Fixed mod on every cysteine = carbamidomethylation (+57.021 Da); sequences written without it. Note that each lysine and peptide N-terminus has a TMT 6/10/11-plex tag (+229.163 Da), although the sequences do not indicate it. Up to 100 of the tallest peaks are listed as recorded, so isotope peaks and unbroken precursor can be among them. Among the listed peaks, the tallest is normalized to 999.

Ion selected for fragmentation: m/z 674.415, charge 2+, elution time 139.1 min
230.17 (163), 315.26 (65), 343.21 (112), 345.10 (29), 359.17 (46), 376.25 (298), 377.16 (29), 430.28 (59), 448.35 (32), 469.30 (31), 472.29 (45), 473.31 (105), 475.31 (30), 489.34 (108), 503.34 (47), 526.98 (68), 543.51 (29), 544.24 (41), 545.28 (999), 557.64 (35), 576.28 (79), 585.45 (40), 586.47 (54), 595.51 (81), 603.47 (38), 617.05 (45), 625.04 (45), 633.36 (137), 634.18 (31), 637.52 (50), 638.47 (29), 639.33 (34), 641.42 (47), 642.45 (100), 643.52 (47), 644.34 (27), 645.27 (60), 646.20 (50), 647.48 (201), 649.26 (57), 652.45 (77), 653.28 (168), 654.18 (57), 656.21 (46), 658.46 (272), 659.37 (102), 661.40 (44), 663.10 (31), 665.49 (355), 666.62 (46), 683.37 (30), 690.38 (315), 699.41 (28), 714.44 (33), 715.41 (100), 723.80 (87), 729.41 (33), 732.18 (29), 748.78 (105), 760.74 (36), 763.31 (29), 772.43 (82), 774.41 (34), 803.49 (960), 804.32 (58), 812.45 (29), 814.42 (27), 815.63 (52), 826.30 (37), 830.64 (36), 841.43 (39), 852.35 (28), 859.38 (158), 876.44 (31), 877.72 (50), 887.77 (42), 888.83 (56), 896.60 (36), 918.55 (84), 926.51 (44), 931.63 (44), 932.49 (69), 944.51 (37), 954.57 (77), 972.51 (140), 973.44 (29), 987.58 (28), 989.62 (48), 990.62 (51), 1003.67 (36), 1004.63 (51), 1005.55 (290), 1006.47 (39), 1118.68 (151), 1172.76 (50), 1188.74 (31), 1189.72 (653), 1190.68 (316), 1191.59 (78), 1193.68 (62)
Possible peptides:
1) LSDLGGSIK [99%]
Bonds covered: 8 of 8
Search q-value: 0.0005
Protein: Aldehyde dehydrogenase 1A1 (Aldh1a1, P51647)
Position in protein: 120-128
Observed mass: 1346.815 Da
Specificity: one end was not made by the enzyme
Interpreted peaks: a1 (315.26), b1 (343.21), y1-NH3 (359.17), y1 (376.25), y1 13C (377.16), b2 (430.28), y2-NH3 (472.29), y2 (489.34), b3 (545.28), y3 (576.28), y4 (633.36), y4 13C (634.18), b4 (658.46), b4 13C (659.37), precursor-H2O++ (665.49), y5 (690.38), b5 (715.41), b6 (772.43), y6 (803.49), y6 13C (804.32), b7-H2O (841.43), b7 (859.38), y7 (918.55), b8-H2O (954.57), b8 (972.51), b8 13C (973.44), y8-H2O (987.58), y8 (1005.55), y8 13C (1006.47)

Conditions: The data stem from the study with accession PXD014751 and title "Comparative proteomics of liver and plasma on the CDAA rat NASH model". The sample analysed here came from Rattus norvegicus. The sample: strain: Han Wistar (RjHan:WI); time: 12 weeks on diet; diet: CDAA and CSAA animals mixed in one TMT plex. enzyme=trypsin. The instrument was Orbitrap Fusion Lumos, and the fragmentation method was CID. Low-resolution MS/MS; allow 0.5 m/z on fragment masses.